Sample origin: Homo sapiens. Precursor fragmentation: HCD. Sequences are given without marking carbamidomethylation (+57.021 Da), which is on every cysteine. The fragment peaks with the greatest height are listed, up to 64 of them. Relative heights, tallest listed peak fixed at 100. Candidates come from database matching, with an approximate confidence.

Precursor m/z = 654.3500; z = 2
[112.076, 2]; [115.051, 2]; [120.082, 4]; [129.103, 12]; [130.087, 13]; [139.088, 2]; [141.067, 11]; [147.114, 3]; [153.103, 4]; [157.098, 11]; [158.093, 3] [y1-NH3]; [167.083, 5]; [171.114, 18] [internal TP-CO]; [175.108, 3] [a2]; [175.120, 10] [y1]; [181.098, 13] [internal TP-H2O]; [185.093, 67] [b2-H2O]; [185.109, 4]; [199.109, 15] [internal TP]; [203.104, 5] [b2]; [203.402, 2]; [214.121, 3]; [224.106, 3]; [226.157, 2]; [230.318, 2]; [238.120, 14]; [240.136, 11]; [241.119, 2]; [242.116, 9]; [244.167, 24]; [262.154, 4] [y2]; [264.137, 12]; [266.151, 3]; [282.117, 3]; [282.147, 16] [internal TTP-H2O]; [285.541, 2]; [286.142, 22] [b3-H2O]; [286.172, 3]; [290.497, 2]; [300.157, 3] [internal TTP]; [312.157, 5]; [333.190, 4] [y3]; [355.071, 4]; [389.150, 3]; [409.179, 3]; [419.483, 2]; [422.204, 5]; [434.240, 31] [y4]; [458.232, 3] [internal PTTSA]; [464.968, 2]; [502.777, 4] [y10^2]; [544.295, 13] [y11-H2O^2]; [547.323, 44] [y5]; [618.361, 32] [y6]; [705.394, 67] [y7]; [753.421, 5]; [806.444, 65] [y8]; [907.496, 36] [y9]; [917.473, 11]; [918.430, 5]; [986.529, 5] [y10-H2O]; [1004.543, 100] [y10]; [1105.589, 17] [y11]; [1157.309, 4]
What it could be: {"TTTPTTSAITASR": 0.99}
Chemical formula: C53H94N16O22
Error: +9.6 ppm
Explained intensity: 73%
Precursor neutral mass: 1306.685 Da